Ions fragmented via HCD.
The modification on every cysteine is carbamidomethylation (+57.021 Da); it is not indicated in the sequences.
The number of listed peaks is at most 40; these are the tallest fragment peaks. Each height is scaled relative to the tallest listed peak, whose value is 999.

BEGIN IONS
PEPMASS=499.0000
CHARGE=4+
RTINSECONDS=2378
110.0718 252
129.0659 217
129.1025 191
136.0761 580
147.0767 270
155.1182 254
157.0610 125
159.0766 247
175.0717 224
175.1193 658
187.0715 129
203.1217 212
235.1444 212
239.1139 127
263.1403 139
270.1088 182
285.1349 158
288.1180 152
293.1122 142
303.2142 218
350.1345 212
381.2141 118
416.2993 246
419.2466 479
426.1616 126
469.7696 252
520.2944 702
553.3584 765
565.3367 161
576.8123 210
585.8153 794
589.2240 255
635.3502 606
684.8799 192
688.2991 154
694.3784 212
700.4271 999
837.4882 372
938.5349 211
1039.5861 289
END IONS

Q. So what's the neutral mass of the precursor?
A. The expression (m/z − 1.00728) × 4 evaluates to 1991.971 Da.

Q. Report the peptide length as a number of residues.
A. 17 residues.

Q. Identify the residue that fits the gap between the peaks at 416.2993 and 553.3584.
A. The match is histidine (H): gap 137.0591, residue mass 137.0589.

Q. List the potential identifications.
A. SSTGEYVVMTTHFHLKR
Probability correct: 0.90

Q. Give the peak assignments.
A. y1+ (175.12); y2+ (303.21); y3+ (416.30); y4+ (553.36); y5+ (700.43); y6+ (837.49); y6++ (419.25); y7+ (938.53); y7++ (469.77); y8+ (1039.59); y8++ (520.29); y9++ (585.82); y10++ (635.35); y11++ (684.88); b2+ (175.07); y9-H2O++ (576.81); b2-H2O+ (157.06); a2+ (147.08); internal-TG (159.08); internal-GE (187.07); internal-YV-CO (235.14); internal-TH (239.11); internal-YV (263.14); internal-TGE-H2O (270.11); internal-HF (285.13); internal-TGE (288.12); internal-EY (293.11); internal-GEY (350.13); H immonium (110.07); Y immonium (136.08)

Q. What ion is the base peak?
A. The signal at m/z 700.4271 corresponds to y5+, namely the last 5 residues (FHLKR), charge 1+.